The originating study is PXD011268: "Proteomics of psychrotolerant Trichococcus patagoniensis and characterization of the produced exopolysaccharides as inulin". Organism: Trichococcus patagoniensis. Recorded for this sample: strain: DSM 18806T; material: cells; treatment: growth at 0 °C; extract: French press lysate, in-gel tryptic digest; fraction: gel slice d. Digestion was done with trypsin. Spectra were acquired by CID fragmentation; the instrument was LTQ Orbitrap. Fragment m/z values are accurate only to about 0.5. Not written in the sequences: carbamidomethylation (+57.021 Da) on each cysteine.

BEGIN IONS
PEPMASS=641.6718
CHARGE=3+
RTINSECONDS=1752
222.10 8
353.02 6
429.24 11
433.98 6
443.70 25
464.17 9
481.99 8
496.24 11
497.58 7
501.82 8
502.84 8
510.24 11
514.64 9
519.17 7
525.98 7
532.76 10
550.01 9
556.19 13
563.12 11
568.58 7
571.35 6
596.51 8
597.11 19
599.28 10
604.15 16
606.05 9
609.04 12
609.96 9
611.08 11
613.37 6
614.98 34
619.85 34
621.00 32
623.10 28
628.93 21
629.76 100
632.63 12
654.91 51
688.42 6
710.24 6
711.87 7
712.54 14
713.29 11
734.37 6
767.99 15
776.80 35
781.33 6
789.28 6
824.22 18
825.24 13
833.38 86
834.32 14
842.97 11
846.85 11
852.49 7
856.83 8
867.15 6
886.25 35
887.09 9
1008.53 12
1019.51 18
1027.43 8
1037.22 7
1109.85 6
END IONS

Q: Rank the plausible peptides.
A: EKIEDTPSHPTWLITR - near certain

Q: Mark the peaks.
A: y5 at 688.42; y6 at 789.28; y7 at 886.25; y10(2+) at 604.15; y11(2+) at 654.91; y12(2+) at 712.54; y13(2+) at 776.80; y14(2+) at 833.38; b9(2+) at 519.17; b9-18 at 1019.51; b9-18(2+) at 510.24; y9(2+) or y14(3+) at 556.19; b13(2+) or y13-18(2+) at 767.99; y7 isotope at 887.09